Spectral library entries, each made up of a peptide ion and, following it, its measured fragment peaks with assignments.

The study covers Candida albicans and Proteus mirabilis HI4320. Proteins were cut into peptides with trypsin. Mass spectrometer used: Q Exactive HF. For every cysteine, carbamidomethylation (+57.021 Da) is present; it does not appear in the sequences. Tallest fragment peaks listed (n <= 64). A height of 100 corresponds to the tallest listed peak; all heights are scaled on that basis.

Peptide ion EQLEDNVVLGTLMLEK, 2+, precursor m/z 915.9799
	120.081 : 100
	129.066 : 61
	129.102 : 21 = y1-H2O
	130.086 : 16 = y1-NH3
	136.076 : 26
	147.076 : 21
	147.113 : 26 = y1
	191.118 : 57
	201.087 : 25
	212.103 : 13
	215.139 : 21
	217.136 : 17
	219.113 : 82
	223.072 : 12
	227.103 : 39
	230.077 : 13
	235.107 : 19
	240.098 : 91 = b2-H2O
	241.079 : 16 = b2-NH3
	243.134 : 33
	245.129 : 24
	254.151 : 26 = internal LGT-H2O
	258.109 : 68 = b2
	258.145 : 29 = y2-H2O
	265.118 : 15
	272.161 : 16 = internal LGT
	276.157 : 19 = y2
	290.151 : 13
	294.181 : 26
	298.139 : 16
	325.188 : 21
	329.146 : 21 = internal DNV
	340.188 : 34
	346.139 : 13
	348.156 : 41
	353.180 : 45 = b3-H2O
	358.161 : 16 = internal LED
	359.119 : 15 = internal EDN
	364.151 : 23
	374.175 : 24 = internal MLE
	389.239 : 36 = y3
	403.201 : 12 = internal GTLM
	405.214 : 12
	411.227 : 22
	458.189 : 14 = internal EDNV
	482.257 : 14
	494.263 : 26
	498.273 : 13
	516.286 : 15
	520.279 : 44 = y4
	565.295 : 24
	611.297 : 23
	633.361 : 17 = y5
	678.376 : 16
	734.410 : 12 = y6
	758.376 : 12
	786.391 : 12
	791.433 : 54 = y7
	810.368 : 23 = b7-H2O
	904.492 : 94
	905.511 : 18
	1003.589 : 44 = y9
	1051.546 : 23
	1250.628 : 13
Confidence in the match: firm, 99%

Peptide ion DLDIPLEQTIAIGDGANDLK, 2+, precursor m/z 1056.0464
	120.081 : 9
	129.102 : 13 = y1-H2O
	136.076 : 13
	141.102 : 11
	147.113 : 13 = y1
	159.077 : 6
	169.097 : 38
	175.119 : 8
	183.113 : 7
	183.149 : 31 = internal IP-CO
	195.113 : 9
	201.124 : 74 = a2
	211.144 : 27 = internal IP
	213.123 : 7
	213.161 : 8
	226.118 : 6
	228.134 : 9
	229.118 : 54 = b2
	233.129 : 8
	240.134 : 7
	260.197 : 15 = y2
	261.123 : 9
	268.166 : 38
	272.123 : 12
	283.140 : 12
	291.167 : 15
	294.181 : 7
	325.187 : 10 = internal QTI-H2O
	326.171 : 10 = internal DIP
	340.187 : 32 = internal PLE
	341.146 : 13
	341.221 : 16
	343.198 : 6 = internal QTI
	344.146 : 100 = b3
	357.214 : 7 = y3-H2O
	375.224 : 6 = y3
	399.202 : 8
	412.180 : 19
	468.246 : 24 = internal PLEQ
	483.253 : 6
	489.272 : 6 = y4
	511.252 : 6
	520.236 : 13
	530.185 : 10
	551.287 : 24
	558.297 : 9
	569.293 : 10 = internal PLEQT
	617.330 : 30 = y6
	634.276 : 12
	635.265 : 14
	643.278 : 7
	664.366 : 8
	682.370 : 6
	732.346 : 8 = y7
	735.396 : 8
	747.365 : 9
	753.411 : 8
	789.373 : 51 = y8
	902.457 : 22 = y9
	973.494 : 33 = y10
	1086.575 : 11 = y11
	1187.621 : 11 = y12
	1261.595 : 7
	1654.861 : 16 = y16
Confidence in the match: firm, 99%

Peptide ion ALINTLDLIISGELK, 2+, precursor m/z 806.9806
	120.081 : 8
	129.102 : 14 = y1-H2O
	130.086 : 11 = y1-NH3
	147.113 : 23 = y1
	157.134 : 100 = a2
	183.113 : 9 = internal IS-H2O
	185.128 : 84 = b2
	187.143 : 9 = internal TL-CO
	198.087 : 13 = internal NT-H2O
	199.181 : 16 = internal LI-CO
	200.141 : 6
	201.123 : 12 = internal IS
	215.139 : 7 = internal TL
	216.098 : 31 = internal NT
	227.175 : 13 = internal LI
	228.135 : 30 = internal IN
	229.118 : 18 = internal LD
	253.190 : 12
	260.196 : 40 = y2
	274.103 : 26 = internal SGE
	298.212 : 16 = b3
	311.171 : 26 = internal INT-H2O
	312.157 : 10 = internal TLD-H2O
	329.182 : 19 = internal INT
	330.163 : 17 = internal TLD
	342.203 : 37 = internal LDL
	359.190 : 7
	371.227 : 10 = y3-H2O
	382.207 : 8
	387.187 : 28 = internal ISGE
	389.237 : 6 = y3
	391.157 : 7
	400.217 : 9
	425.240 : 9
	426.199 : 9
	427.181 : 14
	427.290 : 7 = internal LIIS
	443.250 : 12 = internal TLDL
	444.208 : 18 = internal NTLD
	446.261 : 26 = y4
	455.285 : 13 = internal LDLI
	472.276 : 9
	496.281 : 6 = b5-NH3
	500.270 : 14
	533.292 : 76 = y5
	539.284 : 11
	540.268 : 12
	556.331 : 7
	557.293 : 15
	613.353 : 7
	625.350 : 8
	646.376 : 65 = y6
	652.360 : 11
	653.354 : 13
	670.374 : 11
	728.380 : 6
	759.464 : 34 = y7
	872.546 : 26 = y8
	945.465 : 7
	987.570 : 42 = y9
	1100.659 : 19 = y10
	1201.698 : 8 = y11
	1298.715 : 8 = y12-NH3
	1315.736 : 16 = y12
Confidence in the match: firm, 99%

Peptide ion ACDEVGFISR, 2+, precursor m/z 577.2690
	120.081 : 22 = imm. F
	126.055 : 6
	129.102 : 15
	130.061 : 4
	133.043 : 13 = imm. C(cam)
	136.076 : 8
	141.066 : 8
	143.119 : 4
	144.065 : 7
	158.092 : 12 = y1-NH3
	170.026 : 5
	175.118 : 37 = y1
	177.102 : 6 = internal GF-CO
	185.055 : 11
	189.087 : 8
	198.022 : 6
	199.070 : 9
	200.138 : 4
	201.123 : 7 = internal IS
	204.080 : 24 = a2
	205.097 : 7 = internal GF
	215.048 : 24
	216.656 : 6
	217.081 : 10 = internal DE-CO
	230.058 : 8
	232.075 : 33 = b2
	245.077 : 19 = internal DE
	245.124 : 20 = y2-NH3
	246.156 : 6
	248.068 : 4 = internal CD-CO
	256.091 : 21
	259.038 : 5
	262.150 : 25 = y2
	276.064 : 26 = internal CD
	304.165 : 10 = internal VGF
	318.182 : 4 = internal GFI
	342.089 : 5
	344.144 : 8 = internal DEV
	347.100 : 17 = b3
	358.208 : 8 = y3-NH3
	375.234 : 10 = y3
	387.200 : 4
	401.165 : 10 = internal DEVG
	405.107 : 20 = internal CDE
	405.209 : 5 = internal GFIS
	415.196 : 4
	476.145 : 5 = b4
	520.323 : 8
	522.299 : 9 = y4
	548.234 : 5
	561.318 : 5 = y5-H2O
	579.324 : 100 = y5
	635.353 : 4
	669.333 : 7
	678.392 : 52 = y6
	736.396 : 5
	789.422 : 9 = y7-H2O
	798.370 : 4
	807.435 : 36 = y7
	823.429 : 4
	911.455 : 6
	922.460 : 69 = y8
	938.460 : 6
	1025.499 : 6
Confidence in the match: firm, 99%

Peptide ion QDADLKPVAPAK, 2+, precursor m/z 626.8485
	129.103 : 80 = y1-H2O
	130.087 : 27 = y1-NH3
	141.102 : 16 = internal AP-CO
	147.113 : 49 = y1
	155.082 : 5
	169.097 : 25 = internal AP
	169.133 : 12 = internal PV-CO
	175.119 : 12
	181.061 : 13
	187.071 : 7 = internal DA
	187.108 : 4
	197.128 : 14 = internal PV
	198.088 : 10
	199.072 : 6
	200.139 : 7 = y2-H2O
	216.098 : 7 = a2
	218.150 : 28 = y2
	226.082 : 15 = b2-H2O
	227.066 : 12 = b2-NH3
	240.135 : 29 = internal APA
	242.187 : 10 = internal LK
	244.093 : 16 = b2
	249.123 : 5
	252.100 : 4
	257.161 : 4
	258.145 : 7
	268.166 : 27 = internal PVA
	275.171 : 6
	277.119 : 6
	278.154 : 7
	297.120 : 8 = b3-H2O
	297.193 : 11 = y3-H2O
	298.103 : 15 = b3-NH3
	302.099 : 9 = internal DAD
	315.132 : 6 = b3
	315.203 : 100 = y3
	325.224 : 14 = internal KPV
	331.149 : 5
	348.157 : 8
	351.240 : 11
	353.220 : 9
	367.125 : 15
	385.136 : 5
	386.240 : 36 = y4
	396.261 : 24 = internal KPVA
	412.147 : 34 = b4-H2O
	413.130 : 33 = b4-NH3
	424.257 : 5
	430.157 : 11 = b4
	436.255 : 7 = internal PVAPA
	498.221 : 5
	525.230 : 8 = b5-H2O
	526.216 : 5 = b5-NH3
	564.350 : 4
	582.362 : 66 = y6
	608.289 : 5
	624.373 : 5
	653.331 : 8 = b6-H2O
	695.408 : 4
	710.456 : 13 = y7
	823.553 : 6
	824.539 : 4
	921.472 : 6 = b9-NH3
	1009.599 : 4 = y10
Confidence in the match: firm, 99%